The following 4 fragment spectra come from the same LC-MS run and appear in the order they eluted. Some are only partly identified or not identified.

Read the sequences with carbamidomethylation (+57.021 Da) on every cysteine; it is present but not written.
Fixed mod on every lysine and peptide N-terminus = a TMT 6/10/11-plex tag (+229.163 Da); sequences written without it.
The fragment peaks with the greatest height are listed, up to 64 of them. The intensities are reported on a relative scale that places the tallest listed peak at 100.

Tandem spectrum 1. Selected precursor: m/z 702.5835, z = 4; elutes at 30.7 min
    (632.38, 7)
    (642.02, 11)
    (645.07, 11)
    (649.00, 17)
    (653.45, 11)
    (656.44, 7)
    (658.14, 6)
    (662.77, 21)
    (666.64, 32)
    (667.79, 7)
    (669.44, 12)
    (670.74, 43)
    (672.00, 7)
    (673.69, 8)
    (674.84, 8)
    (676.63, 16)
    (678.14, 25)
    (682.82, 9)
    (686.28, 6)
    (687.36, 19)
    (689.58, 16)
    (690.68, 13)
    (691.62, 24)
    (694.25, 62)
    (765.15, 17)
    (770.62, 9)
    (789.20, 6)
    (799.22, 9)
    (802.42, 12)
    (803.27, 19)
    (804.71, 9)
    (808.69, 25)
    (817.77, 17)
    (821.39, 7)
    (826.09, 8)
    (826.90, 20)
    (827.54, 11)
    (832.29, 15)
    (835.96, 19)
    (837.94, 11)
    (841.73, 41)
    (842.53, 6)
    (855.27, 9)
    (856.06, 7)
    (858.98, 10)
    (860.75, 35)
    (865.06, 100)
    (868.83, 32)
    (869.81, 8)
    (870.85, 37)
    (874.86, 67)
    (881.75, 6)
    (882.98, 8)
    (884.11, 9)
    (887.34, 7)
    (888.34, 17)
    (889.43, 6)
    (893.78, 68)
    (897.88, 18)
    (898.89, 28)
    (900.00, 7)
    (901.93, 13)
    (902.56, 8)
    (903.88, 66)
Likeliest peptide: unassigned

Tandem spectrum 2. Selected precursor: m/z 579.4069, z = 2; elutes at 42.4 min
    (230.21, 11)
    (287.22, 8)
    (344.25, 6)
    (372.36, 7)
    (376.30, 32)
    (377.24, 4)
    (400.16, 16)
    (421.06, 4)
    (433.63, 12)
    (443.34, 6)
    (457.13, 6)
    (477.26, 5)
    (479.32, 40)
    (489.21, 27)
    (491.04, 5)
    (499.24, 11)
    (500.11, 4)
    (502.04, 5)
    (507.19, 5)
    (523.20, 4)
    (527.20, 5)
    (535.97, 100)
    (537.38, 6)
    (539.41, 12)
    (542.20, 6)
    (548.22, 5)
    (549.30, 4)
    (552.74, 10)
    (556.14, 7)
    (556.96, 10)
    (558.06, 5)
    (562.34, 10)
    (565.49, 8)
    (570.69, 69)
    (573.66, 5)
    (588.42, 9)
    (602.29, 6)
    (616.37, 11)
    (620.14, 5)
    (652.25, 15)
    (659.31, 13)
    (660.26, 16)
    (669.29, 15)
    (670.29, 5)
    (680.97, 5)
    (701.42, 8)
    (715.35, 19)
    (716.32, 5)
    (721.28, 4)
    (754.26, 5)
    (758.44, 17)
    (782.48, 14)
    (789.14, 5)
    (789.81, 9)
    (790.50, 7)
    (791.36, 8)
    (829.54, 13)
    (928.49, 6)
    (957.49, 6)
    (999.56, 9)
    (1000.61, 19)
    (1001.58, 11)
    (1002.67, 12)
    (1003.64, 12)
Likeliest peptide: VAGLVLK (prob. 85%)
Modifications: only the fixed ones
Bond coverage: 6 of 6
Order not fixed by the main ion series: none
What each peak is: 372.36 a2, 376.30 y1, 377.24 y1 M+1, 400.16 b2, 457.13 b3, 489.21 y2, 570.69 parent-H2O++, 588.42 y3, 669.29 b5, 670.29 b5 M+1, 701.42 y4, 758.44 y5, 782.48 b6, 829.54 y6

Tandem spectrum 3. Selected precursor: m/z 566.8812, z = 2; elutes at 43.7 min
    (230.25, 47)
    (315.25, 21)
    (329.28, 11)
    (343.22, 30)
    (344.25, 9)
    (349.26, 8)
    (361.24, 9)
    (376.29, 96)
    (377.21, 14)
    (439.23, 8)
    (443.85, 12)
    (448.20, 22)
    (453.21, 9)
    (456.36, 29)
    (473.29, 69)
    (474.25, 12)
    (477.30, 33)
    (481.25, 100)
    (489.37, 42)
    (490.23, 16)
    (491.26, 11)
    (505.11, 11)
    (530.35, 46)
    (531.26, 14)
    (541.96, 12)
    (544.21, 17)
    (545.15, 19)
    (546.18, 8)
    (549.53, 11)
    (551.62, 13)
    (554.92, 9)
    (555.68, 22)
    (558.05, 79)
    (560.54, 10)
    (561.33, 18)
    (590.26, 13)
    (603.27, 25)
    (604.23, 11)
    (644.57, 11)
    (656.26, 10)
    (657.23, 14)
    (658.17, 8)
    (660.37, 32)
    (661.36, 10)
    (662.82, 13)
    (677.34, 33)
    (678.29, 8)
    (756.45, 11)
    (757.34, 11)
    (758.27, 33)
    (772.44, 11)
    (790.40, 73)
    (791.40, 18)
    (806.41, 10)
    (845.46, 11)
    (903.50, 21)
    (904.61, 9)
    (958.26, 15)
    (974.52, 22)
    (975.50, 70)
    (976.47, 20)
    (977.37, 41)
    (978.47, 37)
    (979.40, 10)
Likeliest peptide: no peptide assigned

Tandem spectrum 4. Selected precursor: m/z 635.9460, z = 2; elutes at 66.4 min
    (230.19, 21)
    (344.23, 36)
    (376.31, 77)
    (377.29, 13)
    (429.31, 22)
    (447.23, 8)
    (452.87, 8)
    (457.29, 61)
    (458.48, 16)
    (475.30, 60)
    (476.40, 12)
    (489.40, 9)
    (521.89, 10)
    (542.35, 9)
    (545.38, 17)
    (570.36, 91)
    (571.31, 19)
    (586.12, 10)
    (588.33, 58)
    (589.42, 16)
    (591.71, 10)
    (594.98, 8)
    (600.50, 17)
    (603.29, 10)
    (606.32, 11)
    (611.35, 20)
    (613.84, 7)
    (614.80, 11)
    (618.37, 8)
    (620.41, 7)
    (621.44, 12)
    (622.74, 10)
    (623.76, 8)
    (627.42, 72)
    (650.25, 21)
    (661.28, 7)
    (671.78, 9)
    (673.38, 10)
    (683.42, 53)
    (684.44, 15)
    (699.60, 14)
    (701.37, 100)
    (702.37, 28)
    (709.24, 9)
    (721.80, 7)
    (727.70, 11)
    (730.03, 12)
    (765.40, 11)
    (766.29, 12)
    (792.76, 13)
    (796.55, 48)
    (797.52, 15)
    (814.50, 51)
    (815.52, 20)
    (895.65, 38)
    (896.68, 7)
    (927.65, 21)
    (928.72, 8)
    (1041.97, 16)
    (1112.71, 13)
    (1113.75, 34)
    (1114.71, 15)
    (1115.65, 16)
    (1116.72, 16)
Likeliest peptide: NLILLVK (prob. 90%)
Modifications: only the fixed ones
Bond coverage: 6 of 6
Order not fixed by the main ion series: none
What each peak is: 344.23 b1, 376.31 y1, 377.29 y1 M+1, 429.31 a2, 457.29 b2, 458.48 b2 M+1, 475.30 y2, 476.40 y2 M+1, 542.35 a3, 570.36 b3, 571.31 b3 M+1, 588.33 y3, 589.42 y3 M+1, 683.42 b4, 701.37 y4, 702.37 y4 M+1, 796.55 b5, 814.50 y5, 815.52 y5 M+1, 895.65 b6, 896.68 b6 M+1, 927.65 y6, 928.72 y6 M+1

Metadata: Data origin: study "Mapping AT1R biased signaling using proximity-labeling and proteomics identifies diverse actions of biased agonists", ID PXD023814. The specimen is from Homo sapiens. Sample conditions: material: cells (streptavidin-enriched proximity-labeled proteins); genotype: doxycycline-inducible AT1R-APEX overexpression; extract: biotin-streptavidin enrichment; method: TMT multiplexed labeling, Orbitrap. The protein sample was treated with trypsin for digestion. Precursor fragmentation: CID. Fragment m/z values are accurate only to about 0.5.